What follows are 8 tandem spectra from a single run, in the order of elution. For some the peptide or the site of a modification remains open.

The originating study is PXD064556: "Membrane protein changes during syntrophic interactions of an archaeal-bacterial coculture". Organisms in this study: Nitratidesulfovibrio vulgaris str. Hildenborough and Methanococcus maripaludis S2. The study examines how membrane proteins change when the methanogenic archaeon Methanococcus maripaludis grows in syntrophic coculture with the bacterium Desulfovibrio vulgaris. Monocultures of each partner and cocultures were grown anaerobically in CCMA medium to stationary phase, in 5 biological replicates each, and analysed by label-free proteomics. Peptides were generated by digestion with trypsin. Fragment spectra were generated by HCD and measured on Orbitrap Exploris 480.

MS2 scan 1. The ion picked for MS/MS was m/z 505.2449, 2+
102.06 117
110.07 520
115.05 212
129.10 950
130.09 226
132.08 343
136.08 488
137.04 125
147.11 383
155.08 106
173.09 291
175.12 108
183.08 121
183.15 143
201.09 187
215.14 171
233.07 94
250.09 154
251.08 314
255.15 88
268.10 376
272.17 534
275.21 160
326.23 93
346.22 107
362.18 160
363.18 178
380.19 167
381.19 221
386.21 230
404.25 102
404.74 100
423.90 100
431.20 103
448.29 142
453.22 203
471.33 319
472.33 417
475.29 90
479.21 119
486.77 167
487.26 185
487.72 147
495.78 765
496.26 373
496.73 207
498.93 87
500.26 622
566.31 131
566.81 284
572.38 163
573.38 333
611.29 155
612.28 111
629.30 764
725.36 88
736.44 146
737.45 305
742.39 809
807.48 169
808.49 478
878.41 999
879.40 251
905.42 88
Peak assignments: y1 +R (175.12) | y2 +P (272.17) | y3 +N (386.21) | y4 +N (500.26) | y5 +E (629.30) | y6 +L (742.39) | b2 +NH[Oxidation] (268.10) | b3 +L (381.19) | y2-17 (255.15) | y5-18 (611.29) | y5-17 (612.28) | y6-17 (725.36) | y7-17 (878.41) | b2-18 (250.09) | b2-17 (251.08) | b3-18 (363.18) | parent-17(2+) (496.73) | imm(E) (102.06) | imm(H) (110.07)
First choice: NH[Oxidation]LENNPR
Conf.: moderate
Not ruled out: none found

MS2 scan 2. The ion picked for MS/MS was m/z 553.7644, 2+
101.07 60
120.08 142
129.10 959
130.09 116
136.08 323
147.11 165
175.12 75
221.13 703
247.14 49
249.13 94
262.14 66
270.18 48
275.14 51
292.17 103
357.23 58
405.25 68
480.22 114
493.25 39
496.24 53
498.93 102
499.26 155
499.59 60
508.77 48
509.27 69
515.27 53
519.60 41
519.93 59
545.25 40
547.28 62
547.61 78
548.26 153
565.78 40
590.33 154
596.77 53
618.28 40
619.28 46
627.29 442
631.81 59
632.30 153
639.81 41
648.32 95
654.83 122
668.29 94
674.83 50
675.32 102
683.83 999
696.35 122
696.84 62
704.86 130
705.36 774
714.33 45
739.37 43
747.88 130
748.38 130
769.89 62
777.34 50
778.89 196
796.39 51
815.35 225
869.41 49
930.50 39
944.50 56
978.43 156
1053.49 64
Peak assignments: y1 +K (147.11) | y4 +GYE (496.24) | y6 +GD (668.29) | y7 +F (815.35) | y8 +Y (978.43) | b2 +KY (292.17) | y1-18 (129.10) | y1-17 (130.09) | b2-17 (275.14) | parent-17(2+) (545.25) | imm(F) (120.08) | imm(Y) (136.08)
First choice: KYFGDGYEK
Conf.: high
Not ruled out: none found
PTMs: none
Protein's organism: Methanococcus maripaludis
Termini: one end was not made by the enzyme

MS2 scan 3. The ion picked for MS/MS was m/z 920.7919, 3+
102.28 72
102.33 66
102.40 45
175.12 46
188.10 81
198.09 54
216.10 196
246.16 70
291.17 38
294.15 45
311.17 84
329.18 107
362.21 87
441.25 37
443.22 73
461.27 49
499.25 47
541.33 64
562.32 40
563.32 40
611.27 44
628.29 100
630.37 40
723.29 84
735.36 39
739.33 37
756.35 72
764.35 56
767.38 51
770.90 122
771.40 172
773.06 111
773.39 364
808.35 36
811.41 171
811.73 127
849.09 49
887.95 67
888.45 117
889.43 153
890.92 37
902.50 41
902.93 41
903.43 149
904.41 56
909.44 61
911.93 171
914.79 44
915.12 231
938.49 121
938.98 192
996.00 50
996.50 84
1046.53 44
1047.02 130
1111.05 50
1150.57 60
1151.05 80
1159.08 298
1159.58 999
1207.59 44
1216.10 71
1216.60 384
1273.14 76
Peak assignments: y1 +R (175.12) | y2 +A (246.16) | y3(2+) +E (188.10) | y15(2+) (888.45) | y16(2+) +T (938.98) | y17(2+) +D (996.50) | y18(2+) +T (1047.02) | y19(2+) +Q (1111.05) | y20(2+) +P (1159.58) | y21(2+) +N (1216.60) | y22(2+) +I (1273.14) | y22(3+) (849.09) | b2 +NT (216.10) | b3 +I (329.18) | b4 +N (443.22) | b14(2+) (771.40) | y20-18(2+) (1150.57) | y20-17(2+) (1151.05) | y21-18(2+) (1207.59) | b2-18 (198.09) | b3-18 (311.17) | parent-18(3+) (914.79) | parent-17(3+) (915.12)
First choice: NTINPQTDTPHPPKRIEN[Deamidated]AMEEAR
Conf.: moderate
Not ruled out: none found

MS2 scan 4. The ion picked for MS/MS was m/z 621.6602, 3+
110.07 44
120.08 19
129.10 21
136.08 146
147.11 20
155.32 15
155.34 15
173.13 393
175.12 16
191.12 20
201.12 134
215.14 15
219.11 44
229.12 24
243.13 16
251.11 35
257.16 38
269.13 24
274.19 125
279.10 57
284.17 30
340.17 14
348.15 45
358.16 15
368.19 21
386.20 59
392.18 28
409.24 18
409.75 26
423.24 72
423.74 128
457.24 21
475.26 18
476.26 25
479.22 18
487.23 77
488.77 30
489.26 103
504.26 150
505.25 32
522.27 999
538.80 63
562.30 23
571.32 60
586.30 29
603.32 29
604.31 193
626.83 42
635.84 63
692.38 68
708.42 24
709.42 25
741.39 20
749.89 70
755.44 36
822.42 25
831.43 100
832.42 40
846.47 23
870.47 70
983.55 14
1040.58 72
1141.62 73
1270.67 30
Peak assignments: y1 +K (147.11) | y2 +H (284.17) | y6 (755.44) | y7 +D (870.47) | y8 +I (983.55) | y9 +G (1040.58) | y10 +T (1141.62) | y10(2+) (571.32) | y11 +E (1270.67) | y11(2+) (635.84) | y12(2+) +I (692.38) | y13(2+) +D (749.89) | y14(2+) +Y (831.43) | b2 +SL (201.12) | b4 +YD (479.22) | y1-18 (129.10) | y10-18(2+) (562.30) | y11-18(2+) (626.83) | y13-17(2+) (741.39) | y14-18(2+) (822.42) | a2 (173.13) | DIE internal (358.16) | LYD internal (392.18) | imm(H) (110.07) | imm(Y) (136.08)
First choice: SLYDIETGIDTEKLHK as its M+1 isotope
Conf.: very high
Not ruled out: none found
PTMs: none
Protein's organism: Methanococcus maripaludis

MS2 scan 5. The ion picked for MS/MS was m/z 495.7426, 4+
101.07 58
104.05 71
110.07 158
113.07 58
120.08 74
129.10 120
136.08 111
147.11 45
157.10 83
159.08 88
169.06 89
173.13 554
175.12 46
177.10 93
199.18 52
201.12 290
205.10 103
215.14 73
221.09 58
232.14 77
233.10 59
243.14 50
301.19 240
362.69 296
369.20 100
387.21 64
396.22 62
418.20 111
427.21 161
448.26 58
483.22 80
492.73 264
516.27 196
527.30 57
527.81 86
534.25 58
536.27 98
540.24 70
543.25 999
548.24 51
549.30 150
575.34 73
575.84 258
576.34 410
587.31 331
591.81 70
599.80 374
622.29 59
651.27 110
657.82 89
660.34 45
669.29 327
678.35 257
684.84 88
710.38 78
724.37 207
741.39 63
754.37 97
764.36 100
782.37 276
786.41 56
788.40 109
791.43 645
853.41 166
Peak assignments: y1 +R (175.12) | y2 +G (232.14) | y3 +H (369.20) | y4 +F (516.27) | y5 +A (587.31) | y6 +H (724.37) | y6(2+) (362.69) | y7 +E (853.41) | y7(2+) (427.21) | y8(2+) +M (492.73) | y9(2+) +T (543.25) | y10(2+) +I (599.80) | b2 +AN[Ammonia-loss] (169.06) | b5 +GKE (483.22) | b6 +G (540.24) | b7 +E (669.29) | b8 +I (782.37) | y7-18(2+) (418.20) | y9-18(2+) (534.25) | b7-18 (651.27) | b8-18 (764.36) | TM-28 internal (205.10) | IT internal (215.14) | TM internal (233.10) | EI internal (243.14) | imm(M) (104.05) | imm(H) (110.07) | imm(F) (120.08)
First choice: AN[Ammonia-loss]GKEGEIITMEHAFHGR
Conf.: moderate
Not ruled out: none found

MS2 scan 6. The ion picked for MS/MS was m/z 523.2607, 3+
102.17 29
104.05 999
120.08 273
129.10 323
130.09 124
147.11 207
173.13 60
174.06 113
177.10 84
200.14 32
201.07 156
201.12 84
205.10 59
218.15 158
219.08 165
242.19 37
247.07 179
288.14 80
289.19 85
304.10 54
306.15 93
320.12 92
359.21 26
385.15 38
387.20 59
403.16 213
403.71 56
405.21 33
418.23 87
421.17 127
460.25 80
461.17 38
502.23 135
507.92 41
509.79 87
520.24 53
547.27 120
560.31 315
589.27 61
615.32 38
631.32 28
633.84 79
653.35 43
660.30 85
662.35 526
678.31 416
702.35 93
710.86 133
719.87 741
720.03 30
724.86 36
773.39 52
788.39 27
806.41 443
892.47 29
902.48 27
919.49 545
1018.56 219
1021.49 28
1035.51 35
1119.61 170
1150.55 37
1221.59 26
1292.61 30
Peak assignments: y1 +K (147.11) | y2 +A (218.15) | y3 +A (289.19) | y4 +E (418.23) | y5 +E (547.27) | y6 +M (678.31) | y7 +K (806.41) | y7(2+) (403.71) | y8 +L (919.49) | y8(2+) (460.25) | y9 +V (1018.56) | y9(2+) (509.79) | y10 +T (1119.61) | y10(2+) (560.31) | y11(2+) +F (633.84) | y12(2+) +G (662.35) | y13(2+) +D[Dehydrated] (710.86) | b9 (1021.49) | y1-18 (129.10) | y1-17 (130.09) | y2-18 (200.14) | y2-17 (201.12) | y6-18 (660.30) | y7-18 (788.39) | y12-18(2+) (653.35) | y13-17(2+) (702.35) | b4-64 (385.15) | GF-28 internal (177.10) | GF internal (205.10) | LK internal (242.19) | GFT-18 internal (288.14) | GFT internal (306.15) | D[Dehydrated]GFT internal (403.16) | GFTV internal (405.21) | MEEA internal (461.17) | imm(M) (104.05) | imm(F) (120.08)
First choice: M[Oxidation]D[Dehydrated]GFTVLKMEEAAK
Conf.: high
Not ruled out: none found
PTMs: oxidation on M1 and dehydration on D2
Protein's organism: Methanococcus maripaludis

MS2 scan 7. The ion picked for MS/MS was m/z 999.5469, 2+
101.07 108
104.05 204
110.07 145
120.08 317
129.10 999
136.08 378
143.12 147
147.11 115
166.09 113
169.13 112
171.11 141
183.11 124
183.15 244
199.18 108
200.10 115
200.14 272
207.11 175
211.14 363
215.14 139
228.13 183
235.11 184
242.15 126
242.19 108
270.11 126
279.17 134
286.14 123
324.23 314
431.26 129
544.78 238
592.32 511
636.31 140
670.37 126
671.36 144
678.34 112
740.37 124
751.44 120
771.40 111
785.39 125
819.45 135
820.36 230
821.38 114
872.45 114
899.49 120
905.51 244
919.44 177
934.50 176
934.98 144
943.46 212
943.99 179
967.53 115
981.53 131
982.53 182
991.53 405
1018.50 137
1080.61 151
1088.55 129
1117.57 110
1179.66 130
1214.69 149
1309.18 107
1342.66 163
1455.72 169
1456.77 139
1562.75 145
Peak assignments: y4 (431.26) | b2 +KA (200.14) | b6 (670.37) | b7 +N[Deamidated] (785.39) | y3-17 (286.14) | b2-17 (183.11)
First choice: KALEEVN[Deamidated]GDLAEAILKLGN
Conf.: low
Not ruled out: none found

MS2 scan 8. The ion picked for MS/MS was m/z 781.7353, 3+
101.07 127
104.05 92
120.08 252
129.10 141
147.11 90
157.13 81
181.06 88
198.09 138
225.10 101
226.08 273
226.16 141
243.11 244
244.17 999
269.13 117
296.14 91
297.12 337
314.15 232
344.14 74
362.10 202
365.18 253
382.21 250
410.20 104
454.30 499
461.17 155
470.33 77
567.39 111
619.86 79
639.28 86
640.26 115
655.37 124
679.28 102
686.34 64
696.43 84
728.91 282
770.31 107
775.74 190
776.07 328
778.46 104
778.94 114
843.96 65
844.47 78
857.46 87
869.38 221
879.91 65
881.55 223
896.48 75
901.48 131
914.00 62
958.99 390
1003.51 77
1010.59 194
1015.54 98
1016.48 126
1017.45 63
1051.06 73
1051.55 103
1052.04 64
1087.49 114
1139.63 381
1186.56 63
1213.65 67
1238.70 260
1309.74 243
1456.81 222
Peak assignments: y1 +K (147.11) | y2 +P (244.17) | y4 +PL (454.30) | y5 +I (567.39) | y6 +E (696.43) | y8 +GK (881.55) | y9 +E (1010.59) | y10 +E (1139.63) | y11 +V (1238.70) | y11(2+) (619.86) | y12 +A (1309.74) | y12(2+) (655.37) | y13 +F (1456.81) | y13(2+) (728.91) | y15(2+) +MV (843.96) | y16(2+) +D (901.48) | y17(2+) +D (958.99) | y18(2+) +I (1015.54) | y19(2+) +A (1051.06) | b2 +QN (243.11) | b3 +A (314.15) | y1-18 (129.10) | y2-18 (226.16) | b2-18 (225.10) | b2-17 (226.08) | b3-18 (296.14) | b3-17 (297.12) | b4-17 (410.20) | b6-18 (639.28) | b6-17 (640.26) | b8-18 (869.38) | b10-18 (1087.49) | b11-18 (1186.56) | b16-18(2+) (879.91) | a1 (101.07) | parent-18(3+) (775.74) | parent-17(3+) (776.07) | IDD internal (344.14) | DDM internal (362.10) | DDMV internal (461.17) | imm(M) (104.05) | imm(F) (120.08) | y15(2+) iso1 (844.47) | y19(2+) iso1 (1051.55)
First choice: QNAIDDMVFAVEEGKEIPLPK
Conf.: very high
Not ruled out: none found
PTMs: none
Protein's organism: Methanococcus maripaludis
Termini: one end was not made by the enzyme